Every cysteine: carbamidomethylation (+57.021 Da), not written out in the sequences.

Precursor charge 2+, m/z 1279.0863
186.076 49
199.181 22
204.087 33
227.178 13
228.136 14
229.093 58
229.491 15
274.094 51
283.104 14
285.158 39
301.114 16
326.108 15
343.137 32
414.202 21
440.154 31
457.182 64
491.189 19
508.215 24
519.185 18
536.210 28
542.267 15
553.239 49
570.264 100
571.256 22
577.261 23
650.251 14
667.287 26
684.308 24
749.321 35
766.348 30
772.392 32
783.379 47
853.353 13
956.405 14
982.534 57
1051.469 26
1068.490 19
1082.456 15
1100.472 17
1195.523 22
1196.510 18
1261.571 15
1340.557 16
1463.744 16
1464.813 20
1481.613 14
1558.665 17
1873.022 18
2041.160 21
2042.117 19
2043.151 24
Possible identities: {"NNNNINVDGINNFDQYEGNLLY": "90%"}
Modifications: none
Error: +2.5 ppm
What each peak is:
570.26  b5
457.18  b4
229.09  b2
553.24  b5-NH3
783.38  b7
285.16  int(GIN)
343.14  b3
440.15  b4-NH3
766.35  b7-NH3
667.29  b6-NH3
1051.47  b10-NH3
684.31  b6
414.20  int(EGNL)
1068.49  b10
491.19  int(NNFD)
1558.67  b14
301.11  int(EGN)
1261.57  y10
542.27  a5
326.11  b3-NH3
228.14  int(NI)
283.10  int(EGN-H2O)

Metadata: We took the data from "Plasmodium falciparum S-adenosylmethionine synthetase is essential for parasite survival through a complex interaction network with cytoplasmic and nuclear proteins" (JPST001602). Enzymatic digestion was performed using trypsin. Fragment ions were generated by HCD.